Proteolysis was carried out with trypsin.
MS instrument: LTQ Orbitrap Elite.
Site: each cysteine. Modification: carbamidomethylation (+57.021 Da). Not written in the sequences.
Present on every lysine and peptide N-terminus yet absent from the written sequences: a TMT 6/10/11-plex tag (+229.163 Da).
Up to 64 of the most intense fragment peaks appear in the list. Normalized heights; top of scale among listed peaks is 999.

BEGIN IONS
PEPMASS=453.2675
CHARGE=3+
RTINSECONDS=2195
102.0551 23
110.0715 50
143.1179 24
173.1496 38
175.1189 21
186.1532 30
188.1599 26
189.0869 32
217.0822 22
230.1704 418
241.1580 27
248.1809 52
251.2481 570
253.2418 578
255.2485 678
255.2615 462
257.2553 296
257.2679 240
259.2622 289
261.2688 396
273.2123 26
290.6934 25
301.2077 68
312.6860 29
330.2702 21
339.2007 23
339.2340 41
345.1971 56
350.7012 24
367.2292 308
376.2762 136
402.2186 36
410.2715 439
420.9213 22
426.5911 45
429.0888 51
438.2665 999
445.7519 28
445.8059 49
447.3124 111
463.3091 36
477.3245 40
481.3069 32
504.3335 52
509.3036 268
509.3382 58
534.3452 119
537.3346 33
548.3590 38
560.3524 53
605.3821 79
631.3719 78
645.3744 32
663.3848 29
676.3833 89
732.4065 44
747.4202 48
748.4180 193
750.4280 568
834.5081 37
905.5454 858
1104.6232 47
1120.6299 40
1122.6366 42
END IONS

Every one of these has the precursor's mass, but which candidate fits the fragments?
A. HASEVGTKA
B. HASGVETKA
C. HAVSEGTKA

The answer is C, HAVSEGTKA.

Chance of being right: 99%
Interpreted peaks:
- 102.0551: Imm-E
- 110.0715: Imm-H
- 230.1704: whole tag
- 312.6860: b4++
- 339.2340: a1+
- 367.2292: b1+
- 410.2715: a2+
- 438.2665: b2+
- 447.3124: y2+
- 509.3382: a3+
- 537.3346: b3+
- 548.3590: y3+
- 605.3821: y4+
- 645.3744: int(EGTK)